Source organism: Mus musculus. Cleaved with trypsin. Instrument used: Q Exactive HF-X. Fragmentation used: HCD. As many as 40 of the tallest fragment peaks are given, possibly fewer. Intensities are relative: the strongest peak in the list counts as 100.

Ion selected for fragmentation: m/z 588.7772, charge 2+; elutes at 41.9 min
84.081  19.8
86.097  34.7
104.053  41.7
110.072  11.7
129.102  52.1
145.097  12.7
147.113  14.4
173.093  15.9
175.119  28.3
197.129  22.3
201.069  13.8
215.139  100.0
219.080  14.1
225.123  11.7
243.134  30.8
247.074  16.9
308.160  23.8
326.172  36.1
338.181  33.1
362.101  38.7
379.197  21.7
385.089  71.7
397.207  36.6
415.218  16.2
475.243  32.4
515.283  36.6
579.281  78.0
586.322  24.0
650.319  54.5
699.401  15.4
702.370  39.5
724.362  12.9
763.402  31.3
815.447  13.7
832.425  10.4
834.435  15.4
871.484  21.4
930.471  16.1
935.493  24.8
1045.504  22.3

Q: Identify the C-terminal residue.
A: Arginine, written R.

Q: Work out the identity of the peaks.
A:
- y1+, 175.119
- y2+, 338.181
- y3+, 475.243
- y5+, 702.370
- y6+, 815.447
- y7+, 930.471
- y8+, 1045.504
- b2+, 247.074
- b3+, 362.101
- a2+, 219.080
- imm L/I, 86.097
- imm M, 104.053
- imm H, 110.072

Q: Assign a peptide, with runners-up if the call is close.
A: MDDLNLHYR
Posterior probability: 0.99
Probably co-isolated: EITALAPSTM[+15.9949]K (2+, m/z 589.31): y1+ 147.113, b2+ 243.134, b4+ 415.218, y5+ 579.281, y6+ 650.319, y7+ 763.402, y8+ 834.435